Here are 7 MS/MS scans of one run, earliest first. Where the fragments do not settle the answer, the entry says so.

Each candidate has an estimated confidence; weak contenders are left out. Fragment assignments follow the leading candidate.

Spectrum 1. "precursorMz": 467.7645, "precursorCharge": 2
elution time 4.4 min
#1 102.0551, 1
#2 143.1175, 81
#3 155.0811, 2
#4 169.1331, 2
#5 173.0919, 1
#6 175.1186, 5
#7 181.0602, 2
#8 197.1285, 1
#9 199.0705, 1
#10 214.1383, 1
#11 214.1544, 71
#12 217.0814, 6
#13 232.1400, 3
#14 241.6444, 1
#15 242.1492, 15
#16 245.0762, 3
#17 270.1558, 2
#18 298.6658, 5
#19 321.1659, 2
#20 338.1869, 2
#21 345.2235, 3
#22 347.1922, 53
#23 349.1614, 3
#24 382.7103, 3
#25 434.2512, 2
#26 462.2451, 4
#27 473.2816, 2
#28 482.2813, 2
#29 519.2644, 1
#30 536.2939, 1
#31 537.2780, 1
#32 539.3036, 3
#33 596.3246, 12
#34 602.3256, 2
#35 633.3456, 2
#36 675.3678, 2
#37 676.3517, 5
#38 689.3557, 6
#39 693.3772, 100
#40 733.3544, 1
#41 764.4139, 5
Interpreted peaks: 175.1186 is y1, 232.1400 is y2, 345.2235 is y3, 482.2813 is y4, 241.6444 is y4 2+, 539.3036 is y5, 270.1558 is y5 2+, 596.3246 is y6, 298.6658 is y6 2+, 693.3772 is y7, 347.1922 is y7 2+, 764.4139 is y8, 382.7103 is y8 2+, 242.1492 is b2, 676.3517 is y7-NH3, 143.1175 is a1, 214.1544 is a2, 155.0811 is internal PG, 349.1614 is internal PGGH, 462.2451 is internal PGGHL, 519.2644 is internal PGGHLG
Best candidate: [+57.0215]-LAPGGHLGR - good
Molecular formula: C40H67N15O11 | Cleavages seen: 8 of 8

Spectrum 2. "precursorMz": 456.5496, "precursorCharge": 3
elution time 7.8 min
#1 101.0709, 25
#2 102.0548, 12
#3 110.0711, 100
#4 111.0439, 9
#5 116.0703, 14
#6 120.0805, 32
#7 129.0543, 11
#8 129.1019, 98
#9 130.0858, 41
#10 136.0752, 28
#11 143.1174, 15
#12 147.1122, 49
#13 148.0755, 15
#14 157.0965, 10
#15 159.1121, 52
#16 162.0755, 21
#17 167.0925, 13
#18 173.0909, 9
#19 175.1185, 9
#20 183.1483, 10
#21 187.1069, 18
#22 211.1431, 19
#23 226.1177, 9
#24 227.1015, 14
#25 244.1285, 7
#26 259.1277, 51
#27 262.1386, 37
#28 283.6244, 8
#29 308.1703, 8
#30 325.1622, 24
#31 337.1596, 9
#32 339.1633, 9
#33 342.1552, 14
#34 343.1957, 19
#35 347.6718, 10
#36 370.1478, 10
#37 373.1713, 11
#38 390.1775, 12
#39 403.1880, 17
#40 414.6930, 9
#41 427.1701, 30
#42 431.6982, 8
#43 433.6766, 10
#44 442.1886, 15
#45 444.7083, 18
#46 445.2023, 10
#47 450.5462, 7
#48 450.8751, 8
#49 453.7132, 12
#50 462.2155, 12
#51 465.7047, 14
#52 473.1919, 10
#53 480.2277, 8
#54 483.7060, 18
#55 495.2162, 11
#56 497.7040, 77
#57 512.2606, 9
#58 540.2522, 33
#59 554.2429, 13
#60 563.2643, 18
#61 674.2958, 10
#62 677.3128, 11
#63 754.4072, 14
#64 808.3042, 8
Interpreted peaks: 147.1122 is y1, 262.1386 is y2, 462.2155 is y4, 563.2643 is y5, 414.6930 is y7 2+, 370.1478 is b3, 427.1701 is b4, 540.2522 is b5, 677.3128 is b6, 339.1633 is b6 2+, 403.1880 is b7 2+, 453.7132 is b8 2+, 129.1019 is y1-H2O, 130.0858 is y1-NH3, 244.1285 is y2-H2O, 373.1713 is y3-H2O, 674.2958 is y6-NH3, 337.1596 is y6-H2O 2+, 444.7083 is b8-H2O 2+, 445.2023 is b8-NH3 2+, 480.2277 is b9-H2O 2+, 148.0755 is a1, 342.1552 is a3, 512.2606 is a5, 450.5462 is parent-H2O 3+, 450.8751 is parent-NH3 3+, 173.0909 is internal TA, 308.1703 is internal HGL, 101.0709 is Imm-Q, 102.0548 is Imm-E, 110.0711 is Imm-H, 120.0805 is Imm-F
Best candidate: [+27.9949]-FGHGLHQTAEDK - fair

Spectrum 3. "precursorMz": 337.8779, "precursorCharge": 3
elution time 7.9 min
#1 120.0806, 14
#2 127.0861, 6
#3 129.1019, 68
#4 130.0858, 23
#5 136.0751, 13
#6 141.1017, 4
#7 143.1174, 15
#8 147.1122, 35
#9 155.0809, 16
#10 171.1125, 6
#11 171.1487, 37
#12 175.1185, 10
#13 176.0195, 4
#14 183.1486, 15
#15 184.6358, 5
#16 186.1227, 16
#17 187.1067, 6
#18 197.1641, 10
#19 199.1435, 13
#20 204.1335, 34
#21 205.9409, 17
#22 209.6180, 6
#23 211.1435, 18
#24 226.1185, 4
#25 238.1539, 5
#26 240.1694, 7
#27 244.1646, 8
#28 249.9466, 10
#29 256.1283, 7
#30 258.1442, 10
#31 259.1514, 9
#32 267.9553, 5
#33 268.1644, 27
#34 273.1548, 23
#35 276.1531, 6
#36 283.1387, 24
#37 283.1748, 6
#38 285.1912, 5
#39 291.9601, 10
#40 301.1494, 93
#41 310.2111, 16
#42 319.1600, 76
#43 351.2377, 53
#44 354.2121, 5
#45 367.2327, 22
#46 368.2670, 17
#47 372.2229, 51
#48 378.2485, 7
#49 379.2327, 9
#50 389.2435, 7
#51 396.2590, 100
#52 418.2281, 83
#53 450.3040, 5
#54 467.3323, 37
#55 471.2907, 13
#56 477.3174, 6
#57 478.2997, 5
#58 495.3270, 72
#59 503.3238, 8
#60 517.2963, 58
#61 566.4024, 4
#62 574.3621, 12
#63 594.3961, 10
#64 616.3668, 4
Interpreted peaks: 147.1122 is y1, 204.1335 is y2, 319.1600 is y3, 418.2281 is y4, 209.6180 is y4 2+, 517.2963 is y5, 259.1514 is y5 2+, 616.3668 is y6, 186.1227 is b2, 283.1748 is b3, 396.2590 is b4, 495.3270 is b5, 594.3961 is b6, 129.1019 is y1-H2O, 130.0858 is y1-NH3, 187.1067 is y2-NH3, 301.1494 is y3-H2O, 378.2485 is b4-H2O, 379.2327 is b4-NH3, 477.3174 is b5-H2O, 478.2997 is b5-NH3, 368.2670 is a4, 467.3323 is a5, 566.4024 is a6, 127.0861 is internal GP-CO, 155.0809 is internal GP, 171.1487 is internal VV-CO, 183.1486 is internal PL-CO, 199.1435 is internal VV, 211.1435 is internal PL, 268.1644 is internal GPL, 310.2111 is internal PLV, 367.2327 is internal GPLV
Best candidate: KGPLVVVS[+27.9949]GK - good
Molecular formula: C46H82N12O13 | Cleavages seen: 8 of 9

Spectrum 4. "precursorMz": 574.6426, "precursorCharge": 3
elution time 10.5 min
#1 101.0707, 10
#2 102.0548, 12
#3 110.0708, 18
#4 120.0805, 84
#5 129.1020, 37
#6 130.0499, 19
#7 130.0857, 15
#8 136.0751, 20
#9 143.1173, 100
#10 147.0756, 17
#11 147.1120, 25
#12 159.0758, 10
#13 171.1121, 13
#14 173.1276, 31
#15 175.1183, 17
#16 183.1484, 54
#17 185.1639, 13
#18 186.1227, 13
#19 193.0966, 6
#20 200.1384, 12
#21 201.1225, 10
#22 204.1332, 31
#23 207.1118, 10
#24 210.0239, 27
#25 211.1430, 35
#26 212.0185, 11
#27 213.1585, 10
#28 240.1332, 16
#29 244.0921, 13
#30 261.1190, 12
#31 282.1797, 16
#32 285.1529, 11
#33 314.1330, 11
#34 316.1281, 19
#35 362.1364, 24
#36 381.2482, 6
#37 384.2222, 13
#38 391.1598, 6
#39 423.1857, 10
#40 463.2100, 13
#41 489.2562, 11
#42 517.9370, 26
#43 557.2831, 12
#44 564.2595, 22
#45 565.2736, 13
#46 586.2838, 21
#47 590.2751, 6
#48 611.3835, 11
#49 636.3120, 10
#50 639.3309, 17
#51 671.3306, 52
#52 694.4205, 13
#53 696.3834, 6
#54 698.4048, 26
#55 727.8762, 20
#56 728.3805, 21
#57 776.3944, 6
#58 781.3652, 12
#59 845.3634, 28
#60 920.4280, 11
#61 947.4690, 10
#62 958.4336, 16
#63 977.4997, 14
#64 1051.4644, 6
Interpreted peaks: 175.1183 is y1, 845.3634 is y6, 423.1857 is y6 2+, 586.2838 is y9 2+, 671.3306 is y11 2+, 727.8762 is y12 2+, 517.9370 is y13 3+, 171.1121 is b2, 381.2482 is b4, 781.3652 is y6-CH4SO, 143.1173 is a2, 282.1797 is internal PLA, 285.1529 is internal AVN, 384.2222 is internal AVNV, 101.0707 is Imm-Q, 110.0708 is Imm-H, 728.3805 is y12 2+ 13C
Best candidate: AVPLAVNVISH[+57.0215]NM[+15.9949]QR - fair

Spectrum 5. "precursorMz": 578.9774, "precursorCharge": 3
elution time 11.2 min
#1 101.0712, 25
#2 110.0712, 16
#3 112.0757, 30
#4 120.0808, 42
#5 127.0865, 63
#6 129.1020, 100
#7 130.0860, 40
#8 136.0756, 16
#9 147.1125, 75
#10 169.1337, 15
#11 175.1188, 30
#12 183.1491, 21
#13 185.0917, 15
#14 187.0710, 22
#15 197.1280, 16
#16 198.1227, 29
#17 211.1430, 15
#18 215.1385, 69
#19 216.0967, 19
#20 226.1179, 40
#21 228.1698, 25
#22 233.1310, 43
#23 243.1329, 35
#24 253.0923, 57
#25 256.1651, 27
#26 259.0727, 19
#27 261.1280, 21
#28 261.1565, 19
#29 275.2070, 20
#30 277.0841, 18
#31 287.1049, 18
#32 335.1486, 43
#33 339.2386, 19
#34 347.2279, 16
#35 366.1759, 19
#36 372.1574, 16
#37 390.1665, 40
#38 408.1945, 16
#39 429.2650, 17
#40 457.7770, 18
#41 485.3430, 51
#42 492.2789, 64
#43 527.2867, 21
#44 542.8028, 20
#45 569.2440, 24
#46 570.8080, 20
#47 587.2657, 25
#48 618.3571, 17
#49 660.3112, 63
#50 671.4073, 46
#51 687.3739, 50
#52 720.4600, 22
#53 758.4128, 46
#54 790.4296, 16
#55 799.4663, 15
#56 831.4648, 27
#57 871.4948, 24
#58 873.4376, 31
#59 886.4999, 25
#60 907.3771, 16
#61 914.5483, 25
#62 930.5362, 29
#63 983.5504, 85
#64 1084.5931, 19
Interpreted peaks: 147.1125 is y1, 275.2070 is y2, 485.3430 is y4, 671.4073 is y6, 799.4663 is y7, 886.4999 is y8, 983.5504 is y9, 492.2789 is y9 2+, 1084.5931 is y10, 542.8028 is y10 2+, 243.1329 is b2, 390.1665 is b3, 129.1020 is y1-H2O, 130.0860 is y1-NH3, 372.1574 is b3-H2O, 687.3739 is b6-CH4SO, 215.1385 is a2, 339.2386 is internal PIK, 408.1945 is internal M[+15.9949]IF, 101.0712 is Imm-Q, 120.0808 is Imm-F
Best candidate: LEM[+15.9949]IFTPSQGEPIKK with an M+1 precursor - firm
Molecular formula: C78H128N18O24S | Cleavages seen: 10 of 14

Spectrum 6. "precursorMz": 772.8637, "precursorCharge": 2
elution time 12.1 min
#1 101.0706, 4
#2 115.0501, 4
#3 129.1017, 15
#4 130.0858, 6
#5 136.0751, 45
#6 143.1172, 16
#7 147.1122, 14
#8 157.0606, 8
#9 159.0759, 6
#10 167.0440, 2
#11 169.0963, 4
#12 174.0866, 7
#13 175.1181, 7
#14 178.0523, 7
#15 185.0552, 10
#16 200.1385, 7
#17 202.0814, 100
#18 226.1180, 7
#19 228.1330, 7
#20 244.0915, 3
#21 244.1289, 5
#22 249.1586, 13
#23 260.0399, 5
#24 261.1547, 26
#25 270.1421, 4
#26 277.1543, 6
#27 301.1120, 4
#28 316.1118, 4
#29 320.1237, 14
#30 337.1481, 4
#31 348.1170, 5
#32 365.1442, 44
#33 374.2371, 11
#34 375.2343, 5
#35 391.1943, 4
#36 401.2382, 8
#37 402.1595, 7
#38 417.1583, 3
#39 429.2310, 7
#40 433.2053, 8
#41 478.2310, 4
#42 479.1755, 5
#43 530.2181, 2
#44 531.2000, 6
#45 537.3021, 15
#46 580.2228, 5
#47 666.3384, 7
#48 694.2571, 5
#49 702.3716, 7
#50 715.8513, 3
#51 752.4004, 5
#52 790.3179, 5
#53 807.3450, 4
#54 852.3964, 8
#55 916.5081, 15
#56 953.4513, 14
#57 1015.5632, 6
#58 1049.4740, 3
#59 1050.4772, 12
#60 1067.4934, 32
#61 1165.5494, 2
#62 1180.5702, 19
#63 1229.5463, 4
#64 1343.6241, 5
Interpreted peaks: 147.1122 is y1, 261.1547 is y2, 374.2371 is y3, 537.3021 is y4, 666.3384 is y5, 852.3964 is y6, 953.4513 is y7, 1067.4934 is y8, 1180.5702 is y9, 1343.6241 is y10, 202.0814 is b2, 365.1442 is b3, 478.2310 is b4, 129.1017 is y1-H2O, 130.0858 is y1-NH3, 244.1289 is y2-NH3, 1049.4740 is y8-H2O, 1050.4772 is y8-NH3, 185.0552 is b2-NH3, 348.1170 is b3-NH3, 174.0866 is a2, 337.1481 is a3, 200.1385 is internal LN-CO, 228.1330 is internal LN, 249.1586 is internal YL-CO, 277.1543 is internal YL, 316.1118 is internal E[+57.0215]E, 391.1943 is internal NYL, 402.1595 is internal NTE[+57.0215], 417.1583 is internal TE[+57.0215]E, 479.1755 is internal E[+57.0215]EY, 531.2000 is internal NTE[+57.0215]E, 580.2228 is internal TE[+57.0215]EY, 136.0751 is Imm-Y
Best candidate: SNYLNTE[+57.0215]EYINK - fair

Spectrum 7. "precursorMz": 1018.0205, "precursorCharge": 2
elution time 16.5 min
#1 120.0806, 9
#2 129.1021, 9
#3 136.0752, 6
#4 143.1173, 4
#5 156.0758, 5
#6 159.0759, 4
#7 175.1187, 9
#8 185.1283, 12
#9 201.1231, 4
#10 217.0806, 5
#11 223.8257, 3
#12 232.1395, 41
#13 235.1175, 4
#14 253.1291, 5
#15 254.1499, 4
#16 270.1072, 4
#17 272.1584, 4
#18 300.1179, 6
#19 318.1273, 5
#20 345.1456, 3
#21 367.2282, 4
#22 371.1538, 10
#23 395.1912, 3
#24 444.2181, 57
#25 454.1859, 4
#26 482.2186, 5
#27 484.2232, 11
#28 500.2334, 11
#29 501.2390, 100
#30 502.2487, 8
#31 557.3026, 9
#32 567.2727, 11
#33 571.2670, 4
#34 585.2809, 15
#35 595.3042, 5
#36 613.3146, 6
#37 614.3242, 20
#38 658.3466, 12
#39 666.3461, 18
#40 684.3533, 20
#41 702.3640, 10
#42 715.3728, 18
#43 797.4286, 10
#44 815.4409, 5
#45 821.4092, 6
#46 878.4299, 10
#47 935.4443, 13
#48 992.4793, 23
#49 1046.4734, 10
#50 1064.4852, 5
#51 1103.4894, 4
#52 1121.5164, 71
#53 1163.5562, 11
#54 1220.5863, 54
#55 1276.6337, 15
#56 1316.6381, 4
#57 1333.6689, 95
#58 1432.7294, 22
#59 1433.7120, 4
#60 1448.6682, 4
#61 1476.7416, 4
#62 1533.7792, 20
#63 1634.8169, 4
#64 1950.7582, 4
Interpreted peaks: 175.1187 is y1, 232.1395 is y2, 501.2390 is y4, 614.3242 is y5, 715.3728 is y6, 878.4299 is y7, 992.4793 is y8, 1121.5164 is y9, 1220.5863 is y10, 1333.6689 is y11, 1432.7294 is y12, 1533.7792 is y13, 1634.8169 is y14, 185.1283 is b2, 272.1584 is b3, 502.2487 is b5, 702.3640 is b7, 815.4409 is b8, 484.2232 is y4-NH3, 1316.6381 is y11-NH3, 658.3466 is y11-H2O 2+, 254.1499 is b3-H2O, 585.2809 is b6-H2O, 684.3533 is b7-H2O, 797.4286 is b8-H2O, 159.0759 is internal AS, 201.1231 is internal TV, 217.0806 is internal SE, 270.1072 is internal PD[+57.0215], 300.1179 is internal SET-H2O, 318.1273 is internal SET, 136.0752 is Imm-Y
Best candidate: LASETTVLVENYTLPD[+57.0215]GR - tentative; or LASETTVLVE[+57.0215]NYTLPDGR - speculative

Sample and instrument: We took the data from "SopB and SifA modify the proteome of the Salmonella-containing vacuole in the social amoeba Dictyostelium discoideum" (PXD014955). The study covers Dictyostelium discoideum and Salmonella enterica subsp. enterica serovar Typhimurium str. 14028S. Recorded for this sample: fraction: gel slice 6. Proteins were digested with trypsin. Note that the data were acquired on Q Exactive with HCD fragmentation.